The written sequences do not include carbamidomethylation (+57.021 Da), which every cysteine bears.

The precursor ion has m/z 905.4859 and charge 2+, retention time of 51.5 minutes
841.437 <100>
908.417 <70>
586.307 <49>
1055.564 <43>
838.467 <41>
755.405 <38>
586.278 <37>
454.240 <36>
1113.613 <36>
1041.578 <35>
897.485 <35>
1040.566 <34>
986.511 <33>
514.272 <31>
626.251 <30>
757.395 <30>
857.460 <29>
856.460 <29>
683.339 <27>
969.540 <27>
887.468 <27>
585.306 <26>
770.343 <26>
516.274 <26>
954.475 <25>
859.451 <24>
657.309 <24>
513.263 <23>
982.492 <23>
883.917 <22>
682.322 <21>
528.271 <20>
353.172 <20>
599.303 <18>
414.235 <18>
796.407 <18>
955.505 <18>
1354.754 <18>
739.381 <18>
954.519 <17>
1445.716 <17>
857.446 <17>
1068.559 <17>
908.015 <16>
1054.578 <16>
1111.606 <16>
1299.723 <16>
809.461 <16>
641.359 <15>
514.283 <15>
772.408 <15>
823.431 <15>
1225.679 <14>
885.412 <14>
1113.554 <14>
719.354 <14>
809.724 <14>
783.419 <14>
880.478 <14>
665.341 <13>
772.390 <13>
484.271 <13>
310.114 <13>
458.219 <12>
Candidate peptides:
* ELQSQIAAITGIAPGGQR - confident
Molecular formula: C77H132N24O26
Mass error: -9.5 ppm
Observed mass: 1808.957 Da
Marked peaks: b4 = 458.22, y5 = 514.27, y6 = 585.31, b5 = 586.28, y8 = 755.41, b8-H2O = 823.43, b8 = 841.44, y9 = 856.46, y9 isotope = 857.46, b9 = 954.52, y10 = 969.54, y11 = 1040.57, y11 isotope = 1041.58, b10 = 1055.56, y12 = 1111.61, b12 = 1225.68

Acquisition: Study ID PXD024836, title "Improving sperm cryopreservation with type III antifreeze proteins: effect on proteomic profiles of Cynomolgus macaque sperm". Sample details: organism: Macaca fascicularis; material: sperm. Peptides were generated by digestion with trypsin. Which instrument? timsTOF Pro.